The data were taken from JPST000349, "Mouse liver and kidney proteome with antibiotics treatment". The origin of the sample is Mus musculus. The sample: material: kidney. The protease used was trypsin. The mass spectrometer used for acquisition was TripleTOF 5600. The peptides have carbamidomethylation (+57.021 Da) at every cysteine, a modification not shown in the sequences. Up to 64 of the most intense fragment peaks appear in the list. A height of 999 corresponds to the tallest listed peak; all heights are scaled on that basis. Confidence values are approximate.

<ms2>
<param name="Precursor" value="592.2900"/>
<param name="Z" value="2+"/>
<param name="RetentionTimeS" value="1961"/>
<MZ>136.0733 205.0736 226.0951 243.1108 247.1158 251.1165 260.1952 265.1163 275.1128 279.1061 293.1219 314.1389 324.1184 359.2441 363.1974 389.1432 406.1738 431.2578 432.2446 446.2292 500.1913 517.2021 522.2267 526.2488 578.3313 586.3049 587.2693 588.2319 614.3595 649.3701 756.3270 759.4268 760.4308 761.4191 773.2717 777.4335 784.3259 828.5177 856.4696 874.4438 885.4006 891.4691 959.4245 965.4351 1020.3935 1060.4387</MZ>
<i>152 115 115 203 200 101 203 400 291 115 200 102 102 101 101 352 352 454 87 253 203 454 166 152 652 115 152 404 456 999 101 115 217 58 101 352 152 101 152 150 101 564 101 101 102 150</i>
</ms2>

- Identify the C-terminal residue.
  K, that is, lysine.

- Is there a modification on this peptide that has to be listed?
  None to report.

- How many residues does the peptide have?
  The peptide is 10 residues long.

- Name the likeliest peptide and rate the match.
  EYNQAFGNLK, 99%

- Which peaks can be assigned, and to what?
  imm(Y) 136.0733; int NQ 243.1108; y2 260.1952; a2 265.1163; b3-H2O 389.1432; int YNQ 406.1738; y4 431.2578; y8 2+ 446.2292; b4-H2O 517.2021; y5 578.3313; b5-H2O 588.2319; y6 649.3701; y7 777.4335; y8-NH3 874.4438; y8 891.4691

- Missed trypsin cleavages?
  There are none.